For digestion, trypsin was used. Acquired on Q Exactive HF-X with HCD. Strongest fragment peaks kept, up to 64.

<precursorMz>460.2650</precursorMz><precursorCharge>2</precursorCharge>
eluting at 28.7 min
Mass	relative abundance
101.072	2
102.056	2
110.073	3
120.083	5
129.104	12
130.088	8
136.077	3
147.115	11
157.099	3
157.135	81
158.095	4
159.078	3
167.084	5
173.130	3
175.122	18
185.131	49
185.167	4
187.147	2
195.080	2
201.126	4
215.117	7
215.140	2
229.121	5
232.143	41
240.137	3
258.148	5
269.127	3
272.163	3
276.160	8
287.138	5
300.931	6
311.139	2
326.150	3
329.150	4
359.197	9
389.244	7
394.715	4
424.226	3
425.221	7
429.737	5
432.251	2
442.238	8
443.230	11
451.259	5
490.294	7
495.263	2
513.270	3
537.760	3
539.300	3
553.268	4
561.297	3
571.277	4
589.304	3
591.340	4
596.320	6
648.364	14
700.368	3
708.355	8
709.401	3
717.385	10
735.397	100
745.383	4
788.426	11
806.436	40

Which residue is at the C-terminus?
K = lysine.

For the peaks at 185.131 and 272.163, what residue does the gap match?
The distance between the peaks is 87.032, which fits the residue mass of serine (S), 87.032.

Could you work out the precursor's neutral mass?
Neutral mass: 918.515 Da; formula: (m/z − 1.00728) × 2.

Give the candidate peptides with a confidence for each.
LASGTTLEK [firm]

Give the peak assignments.
735.397 [y7] | 157.135 [a2] | 185.131 [b2] | 806.436 [y8] | 648.364 [y6] | 129.104 [y1-H2O] | 788.426 [y8-H2O] | 147.115 [y1] | 717.385 [y7-H2O] | 359.197 [y7-H2O++] | 276.160 [y2] | 130.088 [y1-NH3] | 389.244 [y3] | 490.294 [y4] | 258.148 [y2-H2O] | 451.259 [p-H2O++] | 394.715 [y8-H2O++] | 591.340 [y5] | 159.078 [int. AS] | 272.163 [b3] | 513.270 [b6-H2O] | 187.147 [int. TL-CO] | 215.140 [int. TL] | 102.056 [immonium E]

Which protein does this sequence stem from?
DNA repair exonuclease family protein YhaO (C122C_0296, A0ABM9V1I1, Leuconostoc gasicomitatum), residues 294 to 302 (other genes whose proteins hold it: 1).

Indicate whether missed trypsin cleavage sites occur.
No missed cleavages.

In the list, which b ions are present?
b2 and b3.

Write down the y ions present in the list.
y1, y2, y3, y4, y5, y6, y7 and y8.